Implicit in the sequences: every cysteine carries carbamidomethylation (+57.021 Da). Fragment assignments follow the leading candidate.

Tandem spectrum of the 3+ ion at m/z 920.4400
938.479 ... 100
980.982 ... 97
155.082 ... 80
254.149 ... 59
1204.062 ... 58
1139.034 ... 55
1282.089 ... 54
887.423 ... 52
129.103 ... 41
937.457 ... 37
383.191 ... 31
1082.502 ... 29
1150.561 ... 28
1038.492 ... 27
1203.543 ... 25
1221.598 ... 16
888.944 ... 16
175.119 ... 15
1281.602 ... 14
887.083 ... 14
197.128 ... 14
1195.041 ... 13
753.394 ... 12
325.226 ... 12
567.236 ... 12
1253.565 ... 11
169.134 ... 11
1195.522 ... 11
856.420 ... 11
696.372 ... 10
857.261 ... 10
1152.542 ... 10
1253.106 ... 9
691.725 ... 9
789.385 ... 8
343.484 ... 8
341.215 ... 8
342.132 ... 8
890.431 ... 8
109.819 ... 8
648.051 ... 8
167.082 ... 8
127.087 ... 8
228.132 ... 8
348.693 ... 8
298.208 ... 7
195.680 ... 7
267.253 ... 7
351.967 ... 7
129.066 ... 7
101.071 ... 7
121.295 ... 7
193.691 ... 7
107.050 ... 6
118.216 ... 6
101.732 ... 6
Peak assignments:
175.12: y1
696.37: y7
348.69: y7^2
753.39: y8
938.48: y10
1150.56: y12
1221.60: y13
789.39: y16^2
888.94: y18^2
937.46: y19^2
980.98: y20^2
1038.49: y21^2
1139.03: y23^2
1203.54: y24^2
1253.11: y25^2
1281.60: y26^2
887.08: y27^3
197.13: b2
254.15: b3
1195.04: y24-NH3^2
169.13: a2
127.09: internal PG-CO
155.08: internal PG
383.19: internal PGVE
101.07: imm(Q)
887.42: y27^3+i
Candidates: {"VPGVENSDSPAQRAEAPDGQGPGPQAAR as its M+1 isotope": "80%", "VPGVEN(deam)SDSPAQRAEAPDGQGPGPQAAR": "10%"}
The extra dalton could be deamidation or an isotope peak.
Species: Homo sapiens; Observed mass: 2758.298 Da (M+1 peak)

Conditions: Source organism: Homo sapiens. The digesting enzyme was trypsin. The fragments were produced by HCD.